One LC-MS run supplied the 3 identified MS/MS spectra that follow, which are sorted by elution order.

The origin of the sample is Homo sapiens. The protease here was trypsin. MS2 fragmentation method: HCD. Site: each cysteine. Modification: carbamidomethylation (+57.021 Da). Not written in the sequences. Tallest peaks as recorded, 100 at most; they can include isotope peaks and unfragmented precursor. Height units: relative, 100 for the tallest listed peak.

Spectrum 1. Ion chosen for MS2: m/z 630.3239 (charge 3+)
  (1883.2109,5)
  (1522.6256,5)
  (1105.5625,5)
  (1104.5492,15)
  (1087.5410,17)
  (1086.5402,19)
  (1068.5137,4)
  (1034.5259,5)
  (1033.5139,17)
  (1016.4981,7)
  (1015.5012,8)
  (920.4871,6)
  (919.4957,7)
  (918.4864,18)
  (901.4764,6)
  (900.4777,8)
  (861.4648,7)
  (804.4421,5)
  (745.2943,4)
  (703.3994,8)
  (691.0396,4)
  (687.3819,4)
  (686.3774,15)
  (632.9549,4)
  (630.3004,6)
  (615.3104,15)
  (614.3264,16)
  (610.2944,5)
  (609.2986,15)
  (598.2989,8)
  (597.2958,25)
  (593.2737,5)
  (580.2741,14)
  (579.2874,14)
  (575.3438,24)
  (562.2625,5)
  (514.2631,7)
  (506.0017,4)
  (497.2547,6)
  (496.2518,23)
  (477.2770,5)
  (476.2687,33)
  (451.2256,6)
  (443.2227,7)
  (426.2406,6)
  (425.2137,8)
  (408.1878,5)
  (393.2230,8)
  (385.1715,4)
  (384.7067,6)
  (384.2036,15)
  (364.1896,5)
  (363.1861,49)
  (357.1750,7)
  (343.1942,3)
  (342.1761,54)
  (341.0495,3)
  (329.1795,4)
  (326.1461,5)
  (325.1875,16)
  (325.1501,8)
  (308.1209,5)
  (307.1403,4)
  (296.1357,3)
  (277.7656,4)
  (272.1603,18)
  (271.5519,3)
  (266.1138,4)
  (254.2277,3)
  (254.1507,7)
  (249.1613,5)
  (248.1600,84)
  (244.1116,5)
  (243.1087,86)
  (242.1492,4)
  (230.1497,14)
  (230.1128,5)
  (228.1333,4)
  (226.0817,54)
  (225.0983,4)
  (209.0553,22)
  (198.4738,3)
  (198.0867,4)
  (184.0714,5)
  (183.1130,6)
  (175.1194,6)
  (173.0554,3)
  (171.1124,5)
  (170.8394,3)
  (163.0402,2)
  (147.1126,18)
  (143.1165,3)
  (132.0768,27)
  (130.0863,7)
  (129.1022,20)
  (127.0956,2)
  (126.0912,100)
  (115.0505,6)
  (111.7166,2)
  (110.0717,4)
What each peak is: 147.1126 -> y1, 248.1600 -> y2, 363.1861 -> y3, 476.2687 -> y4, 575.3438 -> y5, 703.3994 -> y6, 804.4421 -> y7, 861.4648 -> y8, 918.4864 -> y9, 1033.5139 -> y10, 1104.5492 -> y11, 243.1087 -> b2, 342.1761 -> b3, 443.2227 -> b4, 514.2631 -> b5, 615.3104 -> b6, 129.1022 -> y1-H2O, 130.0863 -> y1-NH3, 230.1497 -> y2-H2O, 686.3774 -> y6-NH3, 343.1942 -> y6-H2O++, 900.4777 -> y9-H2O, 1015.5012 -> y10-H2O, 1086.5402 -> y11-H2O, 225.0983 -> b2-H2O, 226.0817 -> b2-NH3, 325.1501 -> b3-NH3, 425.2137 -> b4-H2O, 496.2518 -> b5-H2O, 597.2958 -> b6-H2O, 384.2036 -> b7-H2O++, 115.0505 -> int. GG, 173.0554 -> int. DG, 228.1333 -> int. QV, 230.1128 -> int. TQ, 242.1492 -> int. K[+42.0106]A, 254.1507 -> int. TK[+42.0106]-H2O, 272.1603 -> int. TK[+42.0106], 329.1795 -> int. QVT, 357.1750 -> int. K[+42.0106]AD, 126.0912 -> immonium K(ac)-NH3, 143.1165 -> immonium K(ac), 127.0956 -> immonium K(ac)-NH3 M+1, 244.1116 -> b2 M+1, 249.1613 -> y2 M+1, 364.1896 -> y3 M+1, 384.7067 -> b7-H2O++ M+1, 497.2547 -> b5-H2O M+1, 598.2989 -> b6-H2O M+1, 687.3819 -> y6-NH3 M+1, 901.4764 -> y9-H2O M+1, 919.4957 -> y9 M+1, 1016.4981 -> y10-H2O M+1, 1034.5259 -> y10 M+1, 1087.5410 -> y11-H2O M+1
Proposed sequence: NQVTATK[+42.0106]ADGGTQVIDTK
Conf.: confident
Chemical formula: C78H133N23O31

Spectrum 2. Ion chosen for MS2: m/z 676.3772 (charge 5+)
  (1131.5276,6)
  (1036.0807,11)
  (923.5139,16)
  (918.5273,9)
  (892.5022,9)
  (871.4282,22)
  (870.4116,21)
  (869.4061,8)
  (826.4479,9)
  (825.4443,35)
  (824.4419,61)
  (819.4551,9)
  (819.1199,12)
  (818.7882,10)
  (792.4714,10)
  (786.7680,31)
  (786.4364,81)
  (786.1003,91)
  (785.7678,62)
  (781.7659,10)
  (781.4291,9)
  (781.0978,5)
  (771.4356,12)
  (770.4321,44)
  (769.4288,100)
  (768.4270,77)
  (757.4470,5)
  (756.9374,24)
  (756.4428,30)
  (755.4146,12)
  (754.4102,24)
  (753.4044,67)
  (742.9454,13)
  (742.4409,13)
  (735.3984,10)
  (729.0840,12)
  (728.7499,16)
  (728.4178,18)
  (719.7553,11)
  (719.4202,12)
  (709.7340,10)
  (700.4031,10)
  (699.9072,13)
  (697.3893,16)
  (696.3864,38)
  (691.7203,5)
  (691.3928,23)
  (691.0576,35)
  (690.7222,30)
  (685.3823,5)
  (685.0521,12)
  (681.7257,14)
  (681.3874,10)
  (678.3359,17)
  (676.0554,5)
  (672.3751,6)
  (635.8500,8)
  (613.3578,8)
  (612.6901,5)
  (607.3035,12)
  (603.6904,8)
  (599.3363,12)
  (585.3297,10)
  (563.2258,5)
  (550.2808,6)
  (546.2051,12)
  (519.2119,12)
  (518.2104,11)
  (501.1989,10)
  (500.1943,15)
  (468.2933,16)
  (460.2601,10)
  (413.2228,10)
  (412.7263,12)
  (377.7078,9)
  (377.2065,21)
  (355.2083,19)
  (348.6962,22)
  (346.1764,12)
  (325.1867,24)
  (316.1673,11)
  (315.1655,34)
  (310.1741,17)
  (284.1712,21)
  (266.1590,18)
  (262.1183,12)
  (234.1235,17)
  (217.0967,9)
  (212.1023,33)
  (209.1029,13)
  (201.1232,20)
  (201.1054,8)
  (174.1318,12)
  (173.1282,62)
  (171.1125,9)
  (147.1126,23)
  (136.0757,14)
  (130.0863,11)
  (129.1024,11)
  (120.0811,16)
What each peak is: 147.1126 -> y1, 284.1712 -> y2, 355.2083 -> y3, 468.2933 -> y4, 599.3363 -> y5, 696.3864 -> y6, 348.6962 -> y6++, 753.4044 -> y7, 377.2065 -> y7++, 824.4419 -> y8, 412.7263 -> y8++, 923.5139 -> y9, 460.2601 -> y14+++, 585.3297 -> b10++, 635.8500 -> b11++, 699.9072 -> b12++, 756.4428 -> b13++, 918.5273 -> b16++, 612.6901 -> b16+++, 690.7222 -> b18+++, 728.4178 -> b19+++, 785.7678 -> b21+++, 818.7882 -> b22+++, 129.1024 -> y1-H2O, 130.0863 -> y1-NH3, 266.1590 -> y2-H2O, 315.1655 -> int. VNT, 316.1673 -> int. MLA, 325.1867 -> int. IPN, 413.2228 -> int. PMLA, 550.2808 -> int. PMLAH, 672.3751 -> int. PNIYAI, 120.0811 -> immonium F, 136.0757 -> immonium Y, 377.7078 -> y7++ M+1, 691.0576 -> b18+++ M+1, 691.3928 -> b18+++ M+2, 697.3893 -> y6 M+1, 700.4031 -> b12++ M+1, 728.7499 -> b19+++ M+1, 729.0840 -> b19+++ M+2, 754.4102 -> y7 M+1, 755.4146 -> y7 M+2, 756.9374 -> b13++ M+1, 786.1003 -> b21+++ M+1, 786.4364 -> b21+++ M+2, 786.7680 -> b21+++ M+3, 819.1199 -> b22+++ M+1, 819.4551 -> b22+++ M+2, 825.4443 -> y8 M+1, 826.4479 -> y8 M+2
Proposed sequence: GRIPVNTRFQTKIPNIYAIGDVVAGPMLAHK selected as M+1
Conf.: probable
Chemical formula: C153H250N44O40S

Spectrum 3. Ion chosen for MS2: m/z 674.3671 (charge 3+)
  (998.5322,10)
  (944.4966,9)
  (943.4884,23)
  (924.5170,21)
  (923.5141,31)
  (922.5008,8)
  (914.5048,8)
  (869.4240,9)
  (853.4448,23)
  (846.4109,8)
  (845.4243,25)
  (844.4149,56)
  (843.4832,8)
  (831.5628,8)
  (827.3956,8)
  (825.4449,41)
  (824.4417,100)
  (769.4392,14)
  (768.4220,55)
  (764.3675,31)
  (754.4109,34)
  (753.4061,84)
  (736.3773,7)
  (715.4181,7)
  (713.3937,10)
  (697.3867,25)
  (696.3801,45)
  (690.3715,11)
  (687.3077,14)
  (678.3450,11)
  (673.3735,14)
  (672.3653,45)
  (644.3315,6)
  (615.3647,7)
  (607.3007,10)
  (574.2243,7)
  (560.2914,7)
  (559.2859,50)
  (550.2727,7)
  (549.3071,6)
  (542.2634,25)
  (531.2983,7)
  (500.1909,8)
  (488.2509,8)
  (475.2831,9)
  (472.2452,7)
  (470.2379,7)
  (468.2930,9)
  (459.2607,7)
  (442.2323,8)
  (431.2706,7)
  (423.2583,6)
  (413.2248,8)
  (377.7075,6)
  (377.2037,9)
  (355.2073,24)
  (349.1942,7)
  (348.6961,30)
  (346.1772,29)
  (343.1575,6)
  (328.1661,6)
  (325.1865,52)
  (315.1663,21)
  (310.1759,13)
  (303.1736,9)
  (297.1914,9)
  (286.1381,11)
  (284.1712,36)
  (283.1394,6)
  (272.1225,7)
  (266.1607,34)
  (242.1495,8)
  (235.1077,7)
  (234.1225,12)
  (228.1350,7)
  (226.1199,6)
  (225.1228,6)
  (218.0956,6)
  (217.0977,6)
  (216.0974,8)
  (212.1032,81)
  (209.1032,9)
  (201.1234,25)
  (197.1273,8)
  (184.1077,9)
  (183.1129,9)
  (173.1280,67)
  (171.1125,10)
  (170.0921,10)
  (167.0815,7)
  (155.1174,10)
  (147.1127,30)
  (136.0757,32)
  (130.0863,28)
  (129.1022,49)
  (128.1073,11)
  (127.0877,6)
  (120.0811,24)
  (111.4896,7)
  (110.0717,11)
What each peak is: 147.1127 -> y1, 284.1712 -> y2, 355.2073 -> y3, 468.2930 -> y4, 696.3801 -> y6, 348.6961 -> y6++, 753.4061 -> y7, 377.2037 -> y7++, 824.4417 -> y8, 923.5141 -> y9, 129.1022 -> y1-H2O, 130.0863 -> y1-NH3, 266.1607 -> y2-H2O, 736.3773 -> y7-NH3, 128.1073 -> a1, 226.1199 -> int. AGP, 228.1350 -> int. VAG, 242.1495 -> int. AIG, 272.1225 -> int. GDV, 286.1381 -> int. IGD, 325.1865 -> int. PNI, 488.2509 -> int. PNIY, 559.2859 -> int. PNIYA, 672.3653 -> int. PNIYAI, 110.0717 -> immonium H, 136.0757 -> immonium Y, 349.1942 -> y6++ M+1, 377.7075 -> y7++ M+1, 560.2914 -> int. PNIYA M+1, 673.3735 -> int. PNIYAI M+1, 697.3867 -> y6 M+1, 754.4109 -> y7 M+1, 825.4449 -> y8 M+1, 924.5170 -> y9 M+1
Proposed sequence: [+42.0106]-IPNIYAIGDVVAGPMLAHK
Conf.: probable
Chemical formula: C93H149N23O25S